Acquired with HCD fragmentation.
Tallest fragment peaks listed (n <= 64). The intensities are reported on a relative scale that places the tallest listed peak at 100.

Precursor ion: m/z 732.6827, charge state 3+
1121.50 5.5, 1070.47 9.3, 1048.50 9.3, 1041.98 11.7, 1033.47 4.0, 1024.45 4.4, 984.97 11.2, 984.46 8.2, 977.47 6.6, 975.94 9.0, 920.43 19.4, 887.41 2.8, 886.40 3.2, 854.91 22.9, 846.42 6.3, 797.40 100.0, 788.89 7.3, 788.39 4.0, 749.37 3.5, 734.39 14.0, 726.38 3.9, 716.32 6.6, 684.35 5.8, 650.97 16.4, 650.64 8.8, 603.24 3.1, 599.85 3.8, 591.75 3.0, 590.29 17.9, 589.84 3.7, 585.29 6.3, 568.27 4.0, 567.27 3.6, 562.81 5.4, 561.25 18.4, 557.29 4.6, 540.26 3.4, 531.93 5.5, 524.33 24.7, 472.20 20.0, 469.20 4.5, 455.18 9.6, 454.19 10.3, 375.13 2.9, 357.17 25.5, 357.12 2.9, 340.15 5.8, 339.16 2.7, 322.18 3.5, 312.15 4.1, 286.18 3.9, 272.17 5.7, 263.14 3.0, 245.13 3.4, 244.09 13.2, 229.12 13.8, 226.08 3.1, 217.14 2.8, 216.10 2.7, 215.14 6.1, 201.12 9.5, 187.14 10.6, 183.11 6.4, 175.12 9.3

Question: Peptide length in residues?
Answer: 18 residues long.

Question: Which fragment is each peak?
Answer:
mz,ion
175.12,y1
524.33,y4
726.38,y6
562.81,y9^2
684.35,y11^2
797.40,y13^2
854.91,y14^2
920.43,y15^2
984.46,y16^2
1041.98,y17^2
229.12,b2
357.17,b3
603.24,b5
788.39,y13-18^2
788.89,y13-17^2
975.94,y16-17^2
339.16,b3-18
340.15,b3-17
201.12,a2
216.10,DQ-28 internal
244.09,DQ internal
375.13,DQM internal
984.97,y16^2 M+1

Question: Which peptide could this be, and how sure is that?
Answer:
* LDQMDPEQDREISDHVLR | high

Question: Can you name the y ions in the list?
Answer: y1, y4, y6, y9, y11, y13, y14, y15, y16 and y17.

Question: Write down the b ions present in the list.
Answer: b2, b3 and b5.

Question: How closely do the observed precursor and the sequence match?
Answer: m/z (calc) = 732.6832; error = -0.6 ppm.

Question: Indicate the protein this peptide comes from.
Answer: DNA replication licensing factor MCM3 (MCM3, P25205), residues 486 to 503.